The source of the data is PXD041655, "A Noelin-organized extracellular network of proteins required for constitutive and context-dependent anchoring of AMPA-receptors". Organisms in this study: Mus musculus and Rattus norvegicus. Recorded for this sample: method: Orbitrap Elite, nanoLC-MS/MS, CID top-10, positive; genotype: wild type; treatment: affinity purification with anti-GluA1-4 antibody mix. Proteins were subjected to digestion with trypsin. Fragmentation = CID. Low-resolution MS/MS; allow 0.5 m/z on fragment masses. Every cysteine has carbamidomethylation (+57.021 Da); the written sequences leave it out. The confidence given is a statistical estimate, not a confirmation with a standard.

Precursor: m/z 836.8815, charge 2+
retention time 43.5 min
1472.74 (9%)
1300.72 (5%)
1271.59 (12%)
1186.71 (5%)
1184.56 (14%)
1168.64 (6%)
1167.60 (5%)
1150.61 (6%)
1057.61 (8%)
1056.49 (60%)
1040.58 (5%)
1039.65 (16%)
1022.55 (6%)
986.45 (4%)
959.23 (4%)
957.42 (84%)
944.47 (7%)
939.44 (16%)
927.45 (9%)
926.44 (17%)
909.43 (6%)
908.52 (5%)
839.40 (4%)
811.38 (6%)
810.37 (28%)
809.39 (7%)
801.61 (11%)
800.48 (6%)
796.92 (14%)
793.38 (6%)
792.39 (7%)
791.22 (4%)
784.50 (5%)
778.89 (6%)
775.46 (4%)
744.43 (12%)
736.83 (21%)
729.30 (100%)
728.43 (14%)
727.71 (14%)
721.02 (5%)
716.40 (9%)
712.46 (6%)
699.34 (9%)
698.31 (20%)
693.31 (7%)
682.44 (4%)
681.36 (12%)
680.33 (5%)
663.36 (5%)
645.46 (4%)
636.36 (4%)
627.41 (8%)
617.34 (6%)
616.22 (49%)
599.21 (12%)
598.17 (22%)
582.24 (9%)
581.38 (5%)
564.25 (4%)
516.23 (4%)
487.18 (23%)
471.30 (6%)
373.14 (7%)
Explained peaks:
| m/z | ion |
|---|---|
| 373.14 | y3 |
| 471.30 | b5-H2O |
| 487.18 | y4 |
| 598.17 | y5-H2O |
| 616.22 | y5 |
| 617.34 | b6 |
| 636.36 | y11++ |
| 693.31 | y12++ |
| 698.31 | b7-H2O |
| 716.40 | b7 |
| 729.30 | y6 |
| 736.83 | y13++ |
| 810.37 | y7-H2O |
| 926.44 | b9-H2O |
| 939.44 | y8-H2O |
| 944.47 | b9 |
| 957.42 | y8 |
| 1039.65 | b10-H2O |
| 1056.49 | y9 |
| 1057.61 | b10 |
| 1167.60 | y10-NH3 |
| 1168.64 | b11-H2O |
| 1184.56 | y10 |
| 1186.71 | b11 |
| 1271.59 | y11 |
| 1300.72 | b12 |
| 1472.74 | y13 |
Best hit: SISNSQVEVLENCGH, secure, 99%
PTMs: only the fixed ones
Formula: C67H109N21O27S
Calculated mass: 1671.7522 Da
Precursor mass error: -2.3 ppm
Bond coverage: 10 of 14
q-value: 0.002
Species: Mus musculus
Neutral mass: 1671.748 Da
Residues the ladder does not order: S1-I2, E8-V9, C13-H15